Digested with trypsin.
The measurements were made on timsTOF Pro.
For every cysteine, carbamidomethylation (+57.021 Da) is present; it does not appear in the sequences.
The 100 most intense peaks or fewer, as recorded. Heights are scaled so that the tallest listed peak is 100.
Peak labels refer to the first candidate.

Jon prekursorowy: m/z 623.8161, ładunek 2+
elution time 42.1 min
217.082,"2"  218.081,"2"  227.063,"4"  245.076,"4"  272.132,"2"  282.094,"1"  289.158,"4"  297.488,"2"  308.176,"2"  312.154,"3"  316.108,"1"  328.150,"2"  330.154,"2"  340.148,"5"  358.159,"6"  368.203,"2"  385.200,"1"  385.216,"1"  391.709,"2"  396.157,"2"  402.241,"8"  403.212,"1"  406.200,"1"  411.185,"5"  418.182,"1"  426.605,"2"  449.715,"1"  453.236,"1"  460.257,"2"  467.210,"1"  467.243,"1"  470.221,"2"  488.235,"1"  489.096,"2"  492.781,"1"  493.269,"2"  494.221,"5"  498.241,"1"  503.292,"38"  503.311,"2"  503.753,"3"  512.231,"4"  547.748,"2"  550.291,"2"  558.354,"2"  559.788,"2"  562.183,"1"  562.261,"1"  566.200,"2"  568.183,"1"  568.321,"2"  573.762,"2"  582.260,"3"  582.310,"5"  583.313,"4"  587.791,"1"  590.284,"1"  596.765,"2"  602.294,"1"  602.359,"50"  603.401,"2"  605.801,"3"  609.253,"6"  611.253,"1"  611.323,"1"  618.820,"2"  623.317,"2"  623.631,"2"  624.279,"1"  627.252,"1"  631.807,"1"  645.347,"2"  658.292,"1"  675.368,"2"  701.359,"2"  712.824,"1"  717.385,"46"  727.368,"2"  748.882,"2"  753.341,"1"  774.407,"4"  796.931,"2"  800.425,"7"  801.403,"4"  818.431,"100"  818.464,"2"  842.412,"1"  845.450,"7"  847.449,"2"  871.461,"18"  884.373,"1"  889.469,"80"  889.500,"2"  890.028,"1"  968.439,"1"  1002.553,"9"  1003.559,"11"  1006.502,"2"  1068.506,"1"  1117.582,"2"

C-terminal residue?
Arginine (R)

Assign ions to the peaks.
y2: 289.16
y3: 402.24
y4: 503.29
y5: 602.36
y6: 717.39
y7: 818.43
y8: 889.47
y9: 1002.55
y10: 1117.58
b2: 245.08
b3: 358.16
y2-NH3: 272.13
y3-NH3: 385.22
y7-H2O: 800.43
y7-NH3: 801.40
y8-H2O: 871.46
y9-NH3 2+: 493.27
y10-H2O 2+: 550.29
b2-H2O: 227.06
b3-H2O: 340.15
b4-H2O: 411.19
b5-H2O: 512.23
a2: 217.08
y9 M+1: 1003.56

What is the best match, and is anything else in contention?
- EDIATDVTLNR (confidence 99%)

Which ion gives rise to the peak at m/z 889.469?
mz=889.469; ion=y8; description=the last 8 residues (ATDVTLNR), charge 1+

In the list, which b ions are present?
b2 and b3.

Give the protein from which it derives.
LOW QUALITY PROTEIN: apolipoprotein Bb, tandem duplicate 1 (apobb.1, A0A6P6RLQ1, Carassius auratus), residues 178 to 188 (other genes whose proteins hold it: 2).